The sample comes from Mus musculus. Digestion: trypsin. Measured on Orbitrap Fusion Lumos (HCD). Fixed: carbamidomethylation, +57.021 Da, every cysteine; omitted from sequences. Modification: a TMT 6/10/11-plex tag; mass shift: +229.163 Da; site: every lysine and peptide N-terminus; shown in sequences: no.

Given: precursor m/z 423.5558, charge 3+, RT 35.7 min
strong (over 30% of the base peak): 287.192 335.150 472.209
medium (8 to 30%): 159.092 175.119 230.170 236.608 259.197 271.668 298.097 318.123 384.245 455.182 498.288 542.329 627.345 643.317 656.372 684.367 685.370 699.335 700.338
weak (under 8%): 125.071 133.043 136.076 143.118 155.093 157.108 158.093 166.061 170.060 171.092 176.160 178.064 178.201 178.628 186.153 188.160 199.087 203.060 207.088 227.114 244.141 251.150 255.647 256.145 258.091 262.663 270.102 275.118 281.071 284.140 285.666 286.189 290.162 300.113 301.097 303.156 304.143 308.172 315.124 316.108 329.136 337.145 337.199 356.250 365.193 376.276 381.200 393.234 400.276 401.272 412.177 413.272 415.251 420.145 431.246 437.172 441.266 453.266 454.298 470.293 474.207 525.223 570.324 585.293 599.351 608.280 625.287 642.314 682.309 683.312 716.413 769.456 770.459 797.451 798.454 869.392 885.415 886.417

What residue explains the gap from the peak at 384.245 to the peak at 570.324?
The separation is 186.079, consistent with tryptophan (W) at residue mass 186.079.

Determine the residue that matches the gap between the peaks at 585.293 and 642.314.
The observed gap, 57.021, agrees with the residue mass of glycine (G), 57.021.

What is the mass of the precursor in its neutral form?
First m/z − 1.00728, then × 3: 1267.646 Da.

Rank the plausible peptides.
#1 GPWGGIHCR (confidence 0.99)

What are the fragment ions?
287.192 b1 | 472.209 y3 | 335.150 y2 | 684.367 b5 | 175.119 y1 | 236.608 y3(2+) | 230.170 tag ion | 699.335 y6 | 627.345 b4 | 159.092 Imm-W | 259.197 a1 | 455.182 y3-NH3 | 542.329 a3 | 298.097 int. HC | 656.372 a5 | 318.123 y2-NH3 | 384.245 b2 | 642.314 y5 | 570.324 b3 | 365.193 int. GGIH | 769.456 a6 | 585.293 y4 | 158.093 y1-NH3 | 885.415 y7 | 599.351 a4 | 256.145 int. PW-CO | 356.250 a2 | 682.309 y6-NH3 | 251.150 int. IH | 308.172 int. GIH | 133.043 Imm-C(cam) | 284.140 int. PW | 625.287 y5-NH3 | 270.102 int. HC-CO | 797.451 b6 | 157.108 y1-H2O

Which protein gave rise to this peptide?
Alanine--glyoxylate aminotransferase 2, mitochondrial (Agxt2, Q3UEG6), residues 233 to 241.